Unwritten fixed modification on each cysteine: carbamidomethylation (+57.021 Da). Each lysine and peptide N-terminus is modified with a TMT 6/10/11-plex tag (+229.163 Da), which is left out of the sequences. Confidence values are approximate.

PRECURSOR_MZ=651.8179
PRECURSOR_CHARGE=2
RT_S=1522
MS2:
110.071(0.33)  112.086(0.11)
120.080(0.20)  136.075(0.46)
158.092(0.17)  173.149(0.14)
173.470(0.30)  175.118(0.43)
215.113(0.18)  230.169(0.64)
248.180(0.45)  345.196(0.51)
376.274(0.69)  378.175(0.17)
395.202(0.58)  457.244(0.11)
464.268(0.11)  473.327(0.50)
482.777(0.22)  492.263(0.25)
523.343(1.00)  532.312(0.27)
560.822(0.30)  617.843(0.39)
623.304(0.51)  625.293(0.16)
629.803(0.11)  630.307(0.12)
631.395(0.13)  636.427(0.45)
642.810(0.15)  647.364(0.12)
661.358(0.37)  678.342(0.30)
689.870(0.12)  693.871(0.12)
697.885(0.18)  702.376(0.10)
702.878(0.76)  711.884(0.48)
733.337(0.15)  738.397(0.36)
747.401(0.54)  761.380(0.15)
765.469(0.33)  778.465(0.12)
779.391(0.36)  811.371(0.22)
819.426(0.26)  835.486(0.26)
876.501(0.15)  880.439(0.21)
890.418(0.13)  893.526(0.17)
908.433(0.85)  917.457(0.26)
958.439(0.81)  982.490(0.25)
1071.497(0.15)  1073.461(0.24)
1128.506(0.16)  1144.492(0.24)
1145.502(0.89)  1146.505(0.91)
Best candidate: DFWTEYGR (confident, 99%)
PTMs: only the fixed ones | Theoretical neutral mass: 1301.6243 Da | Mass error: -2.4 ppm | Precursor neutral mass: 1301.621 Da | Residues whose order the peaks leave open: none
Annotation:
- R-17 immonium, 112.086
- F immonium, 120.080
- Y immonium, 136.075
- y1-17, 158.092
- y1, 175.118
- y2-17, 215.113
- tag ion, 230.169
- b1, 345.196
- y3-17, 378.175
- y3, 395.202
- a2, 464.268
- b2, 492.263
- y5, 625.293
- precursor-18(2+), 642.810
- b3, 678.342
- b4-18, 761.380
- b4, 779.391
- y6, 811.371
- a5, 880.439
- b5-18, 890.418
- b5, 908.433
- y7, 958.439
- b6, 1071.497

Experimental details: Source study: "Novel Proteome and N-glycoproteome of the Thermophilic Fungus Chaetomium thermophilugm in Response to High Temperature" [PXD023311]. The sample analysed here came from Thermochaetoides thermophila. Experimental condition: strain: CGMCC 3.17990; material: mycelium; medium: CCM medium; time: 3 days growth; temperature: 30, 50 and 55 °C mixed in one TMT set; fraction: 17. Proteolysis was carried out with trypsin. Fragment spectra were generated by HCD and measured on Q Exactive Plus.